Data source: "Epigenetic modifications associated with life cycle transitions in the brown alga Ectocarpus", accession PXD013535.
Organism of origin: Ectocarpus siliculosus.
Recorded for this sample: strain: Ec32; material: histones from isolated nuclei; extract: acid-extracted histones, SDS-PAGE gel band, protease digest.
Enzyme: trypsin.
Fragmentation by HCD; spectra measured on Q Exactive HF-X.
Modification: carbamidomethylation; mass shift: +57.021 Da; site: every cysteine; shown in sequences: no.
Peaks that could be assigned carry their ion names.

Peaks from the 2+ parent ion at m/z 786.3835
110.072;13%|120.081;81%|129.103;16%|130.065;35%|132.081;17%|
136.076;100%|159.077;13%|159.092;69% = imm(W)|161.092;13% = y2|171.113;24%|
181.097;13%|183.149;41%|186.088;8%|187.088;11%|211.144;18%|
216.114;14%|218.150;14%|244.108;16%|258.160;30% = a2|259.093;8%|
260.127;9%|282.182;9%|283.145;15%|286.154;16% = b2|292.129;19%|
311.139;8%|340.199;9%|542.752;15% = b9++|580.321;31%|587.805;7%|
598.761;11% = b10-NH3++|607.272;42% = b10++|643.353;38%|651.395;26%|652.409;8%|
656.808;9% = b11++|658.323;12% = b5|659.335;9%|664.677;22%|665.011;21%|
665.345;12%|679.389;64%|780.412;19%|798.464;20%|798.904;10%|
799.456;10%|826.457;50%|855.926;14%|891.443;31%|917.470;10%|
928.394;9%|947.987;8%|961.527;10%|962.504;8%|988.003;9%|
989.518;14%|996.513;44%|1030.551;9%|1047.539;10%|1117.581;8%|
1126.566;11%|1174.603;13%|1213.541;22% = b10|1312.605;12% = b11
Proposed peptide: WVDKEPAEEEVVAA (probable)
PTMs: none; Calculated mass: 1570.7515 Da; Precursor error: +0.6 ppm; Share of listed intensity explained: 19%; Protein: 4-hydroxy-3-methylbut-2-en-1-yl diphosphate synthase (ferredoxin), chloroplastic (HDS, D7FRY5); Location: 682-695; Taxon: Ectocarpus siliculosus